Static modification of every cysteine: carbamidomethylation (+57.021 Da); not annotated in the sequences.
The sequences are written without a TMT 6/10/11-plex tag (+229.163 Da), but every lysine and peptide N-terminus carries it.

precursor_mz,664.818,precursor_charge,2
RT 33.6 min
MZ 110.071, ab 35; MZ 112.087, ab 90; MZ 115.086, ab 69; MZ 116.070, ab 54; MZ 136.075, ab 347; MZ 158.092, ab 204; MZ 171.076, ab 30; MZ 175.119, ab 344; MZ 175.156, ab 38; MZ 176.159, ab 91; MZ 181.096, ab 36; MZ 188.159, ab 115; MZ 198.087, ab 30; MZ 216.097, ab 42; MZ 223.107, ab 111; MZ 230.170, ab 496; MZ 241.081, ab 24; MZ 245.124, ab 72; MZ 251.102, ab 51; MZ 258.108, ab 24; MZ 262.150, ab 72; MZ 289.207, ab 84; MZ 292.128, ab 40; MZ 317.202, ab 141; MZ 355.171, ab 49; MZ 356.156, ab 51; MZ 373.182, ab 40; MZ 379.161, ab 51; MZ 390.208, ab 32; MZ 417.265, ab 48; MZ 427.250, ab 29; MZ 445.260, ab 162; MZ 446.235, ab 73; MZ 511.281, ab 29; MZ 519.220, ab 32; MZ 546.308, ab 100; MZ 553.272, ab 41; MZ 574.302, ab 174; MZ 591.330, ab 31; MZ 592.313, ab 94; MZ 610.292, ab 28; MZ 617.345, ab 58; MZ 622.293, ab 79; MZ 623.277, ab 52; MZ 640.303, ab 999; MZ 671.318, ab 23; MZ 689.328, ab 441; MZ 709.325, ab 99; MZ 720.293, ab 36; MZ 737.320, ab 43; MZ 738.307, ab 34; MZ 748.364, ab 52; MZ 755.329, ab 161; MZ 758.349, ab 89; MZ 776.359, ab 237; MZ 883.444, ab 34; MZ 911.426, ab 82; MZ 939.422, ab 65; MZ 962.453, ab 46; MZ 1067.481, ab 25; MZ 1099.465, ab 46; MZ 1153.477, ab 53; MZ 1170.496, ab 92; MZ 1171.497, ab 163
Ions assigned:
- R-NH3 immonium, 112.087
- Y immonium, 136.075
- y1-NH3, 158.092
- y1, 175.119
- int QS-H2O, 198.087
- int QS, 216.097
- int SY-CO, 223.107
- whole tag, 230.170
- y2-NH3, 245.124
- int SY, 251.102
- int QE, 258.108
- y2, 262.150
- a1, 289.207
- int YQ, 292.128
- b1, 317.202
- y3-NH3, 373.182
- int SYQ, 379.161
- y3, 390.208
- a2, 417.265
- b2-H2O, 427.250
- b2, 445.260
- a3, 546.308
- y4, 553.272
- b3, 574.302
- y5-H2O, 622.293
- y5-NH3, 623.277
- y5, 640.303
- b4-H2O, 671.318
- b4, 689.328
- y6-H2O, 737.320
- y6-NH3, 738.307
- a5, 748.364
- y6, 755.329
- b5-H2O, 758.349
- b5, 776.359
- a6, 911.426
- b6, 939.422
- b7, 1067.481
Rank 1: SQEN(deam)SYQSR, secure
Mods: deamidation on N4
Calculated mass: 1327.6207 Da
Share of listed intensity explained: 78%
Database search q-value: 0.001
Precursor neutral mass: 1327.621 Da

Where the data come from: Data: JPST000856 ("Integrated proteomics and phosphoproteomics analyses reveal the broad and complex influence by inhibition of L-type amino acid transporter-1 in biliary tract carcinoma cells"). The sample under study is from Homo sapiens. Sample details: strain: KKU-213; material: biliary tract cancer cells; extract: whole proteome. The protease here was trypsin. Acquisition instrument: Q Exactive.